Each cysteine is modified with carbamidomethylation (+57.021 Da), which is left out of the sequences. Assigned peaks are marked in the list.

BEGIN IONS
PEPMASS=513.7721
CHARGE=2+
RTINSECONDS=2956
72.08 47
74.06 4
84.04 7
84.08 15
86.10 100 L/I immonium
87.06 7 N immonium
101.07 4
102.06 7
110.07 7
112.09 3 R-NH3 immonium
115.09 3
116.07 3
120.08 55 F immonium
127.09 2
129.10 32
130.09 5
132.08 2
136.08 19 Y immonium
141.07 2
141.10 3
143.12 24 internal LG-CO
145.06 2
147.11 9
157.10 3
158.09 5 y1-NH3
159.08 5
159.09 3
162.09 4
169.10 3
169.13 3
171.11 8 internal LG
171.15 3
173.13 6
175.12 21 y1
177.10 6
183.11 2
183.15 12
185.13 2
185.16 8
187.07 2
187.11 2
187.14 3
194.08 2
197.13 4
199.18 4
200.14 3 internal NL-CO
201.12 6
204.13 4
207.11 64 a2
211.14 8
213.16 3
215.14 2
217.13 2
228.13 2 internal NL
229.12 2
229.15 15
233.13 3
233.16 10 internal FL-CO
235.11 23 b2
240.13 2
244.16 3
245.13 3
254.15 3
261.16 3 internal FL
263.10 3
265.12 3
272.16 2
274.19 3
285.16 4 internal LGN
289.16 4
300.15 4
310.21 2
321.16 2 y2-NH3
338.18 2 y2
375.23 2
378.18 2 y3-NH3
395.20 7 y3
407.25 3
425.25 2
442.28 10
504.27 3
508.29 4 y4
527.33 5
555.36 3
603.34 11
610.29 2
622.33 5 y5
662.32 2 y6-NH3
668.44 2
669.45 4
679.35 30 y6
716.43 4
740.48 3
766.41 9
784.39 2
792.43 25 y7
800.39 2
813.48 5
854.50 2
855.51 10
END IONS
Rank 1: SFLGNLGYR
Confidence in the match: very high
Molecular formula: C47H71N13O13; Error: +0.2 ppm; Intensity explained: 52%; Backbone bonds with an ion: 7 of 8; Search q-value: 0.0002; Protein: Threonine dehydratase (PTTT1_LOCUS20283, A0A8J9X673); Measured neutral mass: 1025.530 Da; Stretches of unproven order: S1-F2

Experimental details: Sampled organism(s): Phaeodactylum tricornutum. The sample: material: cells. Proteolytic enzyme: trypsin. The mass spectrometer used for acquisition was Q Exactive Plus.